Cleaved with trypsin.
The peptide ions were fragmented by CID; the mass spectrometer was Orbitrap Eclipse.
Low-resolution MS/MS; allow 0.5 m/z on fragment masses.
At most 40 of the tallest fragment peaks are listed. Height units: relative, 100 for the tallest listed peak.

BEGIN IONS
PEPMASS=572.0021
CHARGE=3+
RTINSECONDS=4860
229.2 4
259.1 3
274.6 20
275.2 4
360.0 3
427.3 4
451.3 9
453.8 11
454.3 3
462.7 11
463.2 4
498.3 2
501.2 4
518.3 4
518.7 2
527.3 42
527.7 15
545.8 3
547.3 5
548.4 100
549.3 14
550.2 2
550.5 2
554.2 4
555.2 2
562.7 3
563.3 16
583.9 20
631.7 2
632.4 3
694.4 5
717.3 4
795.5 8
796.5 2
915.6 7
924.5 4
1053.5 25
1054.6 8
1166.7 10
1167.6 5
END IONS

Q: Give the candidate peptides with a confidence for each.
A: (tmtpro)-IEFTEELPK(tmtpro) 0.99

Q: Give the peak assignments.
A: 548.4 y2 | 527.3 b6^2 | 1053.5 b6 | 274.6 y2^2 or b2^2 | 583.9 b7^2 | 549.3 y2 iso1 | 462.7 b5^2 | 453.8 b5-H2O^2 | 1166.7 b7 | 451.3 y1 | 1054.6 b6 iso1 | 795.5 b4 | 547.3 b2 | 694.4 b3 | 924.5 b5 | 518.3 b6-H2O^2 | 632.4 b8^2 | 796.5 b4 iso1

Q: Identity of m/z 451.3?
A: The peak at m/z 451.3 is the ion y1, which here means the last residue (K), charge 1+.

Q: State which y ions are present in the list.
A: y1 and y2.